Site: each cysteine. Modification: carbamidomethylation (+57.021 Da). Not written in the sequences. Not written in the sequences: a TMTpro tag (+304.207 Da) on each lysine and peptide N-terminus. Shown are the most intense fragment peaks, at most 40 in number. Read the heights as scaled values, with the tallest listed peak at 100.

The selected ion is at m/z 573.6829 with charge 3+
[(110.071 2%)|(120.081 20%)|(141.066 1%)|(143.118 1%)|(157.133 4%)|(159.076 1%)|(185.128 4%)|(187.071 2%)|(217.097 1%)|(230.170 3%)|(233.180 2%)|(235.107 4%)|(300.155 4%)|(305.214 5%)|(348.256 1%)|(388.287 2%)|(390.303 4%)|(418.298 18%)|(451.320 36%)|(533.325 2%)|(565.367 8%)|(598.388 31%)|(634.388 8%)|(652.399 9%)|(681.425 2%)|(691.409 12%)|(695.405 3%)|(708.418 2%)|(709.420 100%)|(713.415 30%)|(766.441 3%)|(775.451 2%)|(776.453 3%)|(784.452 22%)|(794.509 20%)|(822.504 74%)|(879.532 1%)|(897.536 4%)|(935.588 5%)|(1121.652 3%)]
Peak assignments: [(451.320, "y1"), (598.388, "y2"), (713.415, "y3"), (784.452, "y4"), (897.536, "y5"), (418.298, "b1"), (565.367, "b2"), (652.399, "b3"), (709.420, "b4"), (822.504, "b5"), (935.588, "b6"), (1121.652, "b8"), (695.405, "y3-H2O"), (766.441, "y4-H2O"), (879.532, "y5-H2O"), (634.388, "b3-H2O"), (691.409, "b4-H2O"), (390.303, "a1"), (681.425, "a4"), (794.509, "a5"), (157.133, "int(LA-CO)"), (159.076, "int(AD-CO)"), (185.128, "int(LA)"), (187.071, "int(AD)"), (217.097, "int(FS-H2O)"), (235.107, "int(FS)"), (300.155, "int(LAD)"), (120.081, "Imm-F"), (305.214, "whole tag")]
Interpretation: IFSGILADFK
P(correct): 99%
Formula: C70[13C]14H133N13[15N]4O20 | Precursor mass error: +0.3 ppm | Intensity explained: 95% | Bonds covered: 9 of 9 | Protein: 4-aminobutyrate aminotransferase, mitochondrial (Abat, P50554) | Position in protein: 491-500 | Residues whose order the peaks leave open: none

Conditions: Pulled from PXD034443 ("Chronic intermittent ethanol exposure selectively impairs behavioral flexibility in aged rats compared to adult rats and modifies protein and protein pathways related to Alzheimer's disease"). The biological material was derived from Rattus norvegicus. The proteins underwent trypsin digestion. MS used: Q Exactive HF.